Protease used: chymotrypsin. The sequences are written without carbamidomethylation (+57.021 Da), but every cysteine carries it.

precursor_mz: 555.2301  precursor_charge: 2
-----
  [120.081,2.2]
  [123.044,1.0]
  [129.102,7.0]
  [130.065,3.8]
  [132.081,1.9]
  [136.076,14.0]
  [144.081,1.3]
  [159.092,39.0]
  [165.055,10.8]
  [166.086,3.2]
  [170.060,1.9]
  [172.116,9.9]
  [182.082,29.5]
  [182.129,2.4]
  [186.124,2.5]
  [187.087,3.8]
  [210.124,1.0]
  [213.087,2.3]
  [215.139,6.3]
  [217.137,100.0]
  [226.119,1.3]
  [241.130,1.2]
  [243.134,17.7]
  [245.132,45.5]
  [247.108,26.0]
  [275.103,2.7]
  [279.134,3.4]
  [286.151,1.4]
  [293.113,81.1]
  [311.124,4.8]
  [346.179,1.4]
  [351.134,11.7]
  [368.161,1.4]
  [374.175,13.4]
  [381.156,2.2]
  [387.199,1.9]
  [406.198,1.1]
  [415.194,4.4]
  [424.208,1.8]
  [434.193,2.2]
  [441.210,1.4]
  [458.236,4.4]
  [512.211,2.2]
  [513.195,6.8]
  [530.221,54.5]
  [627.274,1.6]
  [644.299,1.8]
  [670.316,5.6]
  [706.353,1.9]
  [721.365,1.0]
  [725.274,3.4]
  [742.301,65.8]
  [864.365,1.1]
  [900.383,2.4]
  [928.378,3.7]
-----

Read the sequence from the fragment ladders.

The precursor at m/z 555.2301, charge 2+, has a neutral mass of 1108.446 Da.

In the b series, reading runs from the N-terminus and begins at a proton (1.007):
b2 286.151: +285.144 = a gap that may be E + R, or V + W (this step gives no order)
b3 415.194: +129.043 = E
b4 530.221: +115.027 = D
b5 627.274: +97.053 = P
b6 742.301: +115.027 = D
b7 928.378: +186.077 = W
From the end of the b ladder to the whole peptide (MH+, less water): 163.06 = Y

These steps get as far as [285.144]EDPDWY, leaving the gaps open.

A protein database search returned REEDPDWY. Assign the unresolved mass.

285.144 Da is RE, whose residues add up to 285.144.
Its calculated mass is 1108.446 Da, and the precursor gives 1108.446.

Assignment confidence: 99%
Assignments: 136.08: imm. Y, 159.09: imm. W, 182.08: y1, 286.15: b2, 368.16: y2, 387.20: a3, 415.19: b3, 512.21: b4-H2O, 513.20: b4-NH3, 530.22: b4, 627.27: b5, 725.27: b6-NH3, 742.30: b6, 900.38: a7, 928.38: b7